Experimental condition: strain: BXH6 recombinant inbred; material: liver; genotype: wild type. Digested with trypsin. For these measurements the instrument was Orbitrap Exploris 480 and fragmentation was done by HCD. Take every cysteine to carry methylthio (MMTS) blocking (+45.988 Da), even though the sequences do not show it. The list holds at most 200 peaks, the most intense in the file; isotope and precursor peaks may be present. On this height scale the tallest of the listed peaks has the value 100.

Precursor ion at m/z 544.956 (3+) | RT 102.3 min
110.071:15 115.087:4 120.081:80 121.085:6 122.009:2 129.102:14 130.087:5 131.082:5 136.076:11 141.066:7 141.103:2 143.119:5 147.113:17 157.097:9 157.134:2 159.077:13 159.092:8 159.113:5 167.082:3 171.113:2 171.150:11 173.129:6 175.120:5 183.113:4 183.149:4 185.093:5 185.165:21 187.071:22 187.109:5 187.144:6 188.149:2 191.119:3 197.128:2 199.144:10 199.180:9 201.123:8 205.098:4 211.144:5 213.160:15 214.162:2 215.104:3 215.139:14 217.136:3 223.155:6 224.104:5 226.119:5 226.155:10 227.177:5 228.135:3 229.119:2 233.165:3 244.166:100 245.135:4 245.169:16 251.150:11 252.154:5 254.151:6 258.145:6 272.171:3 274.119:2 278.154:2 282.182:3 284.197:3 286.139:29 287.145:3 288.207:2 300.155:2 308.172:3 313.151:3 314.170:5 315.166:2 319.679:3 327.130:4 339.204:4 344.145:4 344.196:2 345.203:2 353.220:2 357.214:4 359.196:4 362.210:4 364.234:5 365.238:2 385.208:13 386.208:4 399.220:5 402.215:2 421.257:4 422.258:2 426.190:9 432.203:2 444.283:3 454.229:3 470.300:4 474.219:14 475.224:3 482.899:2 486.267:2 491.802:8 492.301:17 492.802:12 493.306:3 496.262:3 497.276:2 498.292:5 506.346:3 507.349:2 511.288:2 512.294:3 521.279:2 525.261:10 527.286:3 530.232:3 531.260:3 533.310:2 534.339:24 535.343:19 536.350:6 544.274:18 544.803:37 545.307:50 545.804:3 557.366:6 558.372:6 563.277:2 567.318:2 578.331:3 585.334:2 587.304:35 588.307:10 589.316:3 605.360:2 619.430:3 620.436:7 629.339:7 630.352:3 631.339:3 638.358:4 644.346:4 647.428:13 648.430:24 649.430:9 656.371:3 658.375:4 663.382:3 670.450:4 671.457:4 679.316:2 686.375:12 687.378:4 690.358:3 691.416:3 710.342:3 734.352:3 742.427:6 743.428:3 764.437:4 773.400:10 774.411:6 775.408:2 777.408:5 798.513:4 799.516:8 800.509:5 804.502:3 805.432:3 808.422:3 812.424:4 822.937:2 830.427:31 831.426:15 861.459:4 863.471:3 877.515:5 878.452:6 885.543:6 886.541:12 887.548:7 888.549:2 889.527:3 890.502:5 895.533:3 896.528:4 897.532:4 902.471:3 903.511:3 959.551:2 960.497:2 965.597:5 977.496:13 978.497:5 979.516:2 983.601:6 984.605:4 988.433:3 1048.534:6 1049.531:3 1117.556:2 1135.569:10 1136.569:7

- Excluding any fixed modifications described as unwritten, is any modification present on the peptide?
  None.

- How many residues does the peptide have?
  16 amino acid residues.

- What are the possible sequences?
  ADVVISAFGSVLDDPK (0.99)

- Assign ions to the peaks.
  immonium F: 120.08
immonium F M+1: 121.09
y1-H2O: 129.10
y1-NH3: 130.09
y1: 147.11
a2: 159.08
int. SV-CO: 159.11
int. VV-CO: 171.15
int. IS-CO: 173.13
int. IS-H2O: 183.11
int. VI-CO: 185.17
b2: 187.07
int. SV: 187.11
int. VV: 199.14
int. IS: 201.12
int. FG: 205.10
int. VI: 213.16
int. VI M+1: 214.16
int. DV: 215.10
y2-H2O: 226.16
int. LD: 229.12
y2: 244.17
y2 M+1: 245.17
a3: 258.15
b3: 286.14
b3 M+1: 287.15
int. DVV: 314.17
int. LDD: 344.15
a4: 357.21
y3: 359.20
b4: 385.21
b4 M+1: 386.21
a5: 470.30
y4: 474.22
y4 M+1: 475.22
b5: 498.29
y15 3+: 521.28
b6-H2O: 567.32
y5: 587.30
y5 M+1: 588.31
y6: 686.38
y6 M+1: 687.38
y7: 773.40
y8: 830.43
y8 M+1: 831.43
y9: 977.50
y9 M+1: 978.50
y10: 1048.53
y10 M+1: 1049.53
y11-H2O: 1117.56
y11: 1135.57
y11 M+1: 1136.57